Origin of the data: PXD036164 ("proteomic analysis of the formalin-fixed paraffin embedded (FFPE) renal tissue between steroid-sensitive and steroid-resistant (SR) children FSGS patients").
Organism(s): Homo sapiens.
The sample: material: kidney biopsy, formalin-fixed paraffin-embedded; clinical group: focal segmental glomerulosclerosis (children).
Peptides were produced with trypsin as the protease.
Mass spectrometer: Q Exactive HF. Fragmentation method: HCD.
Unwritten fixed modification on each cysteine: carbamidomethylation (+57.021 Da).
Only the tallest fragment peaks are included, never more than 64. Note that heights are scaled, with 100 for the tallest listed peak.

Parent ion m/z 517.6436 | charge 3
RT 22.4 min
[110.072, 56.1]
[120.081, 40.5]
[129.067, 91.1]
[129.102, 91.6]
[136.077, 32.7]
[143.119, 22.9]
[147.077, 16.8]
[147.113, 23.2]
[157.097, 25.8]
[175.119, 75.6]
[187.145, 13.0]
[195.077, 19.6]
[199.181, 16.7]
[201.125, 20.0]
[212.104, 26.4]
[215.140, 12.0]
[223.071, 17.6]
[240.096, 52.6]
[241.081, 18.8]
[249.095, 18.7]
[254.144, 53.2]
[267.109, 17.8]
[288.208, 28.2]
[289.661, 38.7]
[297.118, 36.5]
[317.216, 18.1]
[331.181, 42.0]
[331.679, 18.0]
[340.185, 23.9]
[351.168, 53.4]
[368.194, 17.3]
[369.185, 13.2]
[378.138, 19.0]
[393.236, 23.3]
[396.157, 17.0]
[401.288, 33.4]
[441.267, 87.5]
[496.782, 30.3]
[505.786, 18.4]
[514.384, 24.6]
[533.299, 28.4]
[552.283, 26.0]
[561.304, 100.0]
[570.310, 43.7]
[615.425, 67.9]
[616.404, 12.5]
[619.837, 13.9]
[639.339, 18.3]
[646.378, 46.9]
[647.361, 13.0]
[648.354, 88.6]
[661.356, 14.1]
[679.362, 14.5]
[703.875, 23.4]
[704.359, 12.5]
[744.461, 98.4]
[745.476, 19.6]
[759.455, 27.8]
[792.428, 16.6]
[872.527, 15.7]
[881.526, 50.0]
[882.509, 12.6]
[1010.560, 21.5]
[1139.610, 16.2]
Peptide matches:
* RVHNATLILSEGLK (confidence 0.99)
Share of listed intensity explained: 26% | Neutral mass: 1549.909 Da | Stretches of unproven order: R1-H3, S10-E11, G12-L13
Fragment annotation:
[110.072, 56.1] = imm. H
[120.081, 40.5] = b2-NH3(2+)
[129.067, 91.1] = n/a
[129.102, 91.6] = y1-H2O
[136.077, 32.7] = n/a
[143.119, 22.9] = n/a
[147.077, 16.8] = n/a
[147.113, 23.2] = y1
[157.097, 25.8] = n/a
[175.119, 75.6] = n/a
[187.145, 13.0] = n/a
[195.077, 19.6] = n/a
[199.181, 16.7] = n/a
[201.125, 20.0] = n/a
[212.104, 26.4] = n/a
[215.140, 12.0] = n/a
[223.071, 17.6] = n/a
[240.096, 52.6] = n/a
[241.081, 18.8] = n/a
[249.095, 18.7] = n/a
[254.144, 53.2] = b4(2+)
[267.109, 17.8] = n/a
[288.208, 28.2] = n/a
[289.661, 38.7] = b5(2+)
[297.118, 36.5] = n/a
[317.216, 18.1] = y3
[331.181, 42.0] = b6-H2O(2+)
[331.679, 18.0] = n/a
[340.185, 23.9] = b6(2+)
[351.168, 53.4] = n/a
[368.194, 17.3] = n/a
[369.185, 13.2] = n/a
[378.138, 19.0] = n/a
[393.236, 23.3] = b3
[396.157, 17.0] = n/a
[401.288, 33.4] = n/a
[441.267, 87.5] = n/a
[496.782, 30.3] = n/a
[505.786, 18.4] = n/a
[514.384, 24.6] = n/a
[533.299, 28.4] = y5
[552.283, 26.0] = n/a
[561.304, 100.0] = n/a
[570.310, 43.7] = n/a
[615.425, 67.9] = n/a
[616.404, 12.5] = n/a
[619.837, 13.9] = n/a
[639.339, 18.3] = n/a
[646.378, 46.9] = y6
[647.361, 13.0] = n/a
[648.354, 88.6] = n/a
[661.356, 14.1] = b6-H2O
[679.362, 14.5] = b6
[703.875, 23.4] = n/a
[704.359, 12.5] = n/a
[744.461, 98.4] = n/a
[745.476, 19.6] = n/a
[759.455, 27.8] = y7
[792.428, 16.6] = n/a
[872.527, 15.7] = n/a
[881.526, 50.0] = n/a
[882.509, 12.6] = n/a
[1010.560, 21.5] = n/a
[1139.610, 16.2] = n/a